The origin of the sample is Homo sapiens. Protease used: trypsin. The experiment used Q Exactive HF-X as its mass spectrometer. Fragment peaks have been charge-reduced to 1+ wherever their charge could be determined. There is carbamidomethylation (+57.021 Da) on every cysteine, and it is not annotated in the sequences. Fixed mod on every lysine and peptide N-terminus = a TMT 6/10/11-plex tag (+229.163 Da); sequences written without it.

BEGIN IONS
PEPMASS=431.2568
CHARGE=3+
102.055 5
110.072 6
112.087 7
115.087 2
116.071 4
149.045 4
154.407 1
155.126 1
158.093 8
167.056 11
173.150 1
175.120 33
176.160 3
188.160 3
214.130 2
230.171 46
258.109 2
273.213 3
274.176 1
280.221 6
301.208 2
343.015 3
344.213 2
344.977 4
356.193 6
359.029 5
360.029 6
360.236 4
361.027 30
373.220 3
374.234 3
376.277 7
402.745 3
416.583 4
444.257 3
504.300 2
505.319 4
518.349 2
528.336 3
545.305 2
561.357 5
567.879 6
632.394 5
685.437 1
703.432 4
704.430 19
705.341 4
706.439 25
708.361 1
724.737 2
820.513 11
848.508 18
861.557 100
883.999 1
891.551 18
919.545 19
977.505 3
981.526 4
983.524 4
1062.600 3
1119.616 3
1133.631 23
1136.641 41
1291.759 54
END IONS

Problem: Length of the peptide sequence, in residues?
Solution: Residue count: 7.

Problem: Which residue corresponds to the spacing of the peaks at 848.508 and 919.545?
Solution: Taking the difference yields 71.037, in agreement with alanine (A), residue mass 71.037.

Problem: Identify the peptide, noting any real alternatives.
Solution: KCTAPTR
Estimated probability: 99%

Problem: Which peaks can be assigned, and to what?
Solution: 112.09 immonium R-NH3, 158.09 y1-NH3, 175.12 y1, 230.17 cleaved tag, 356.19 y3-NH3, 373.22 y3, 374.23 b2++, 444.26 y4, 545.31 y5, 705.34 y6, 820.51 a3, 848.51 b3, 891.55 a4, 919.55 b4, 1291.76 precursor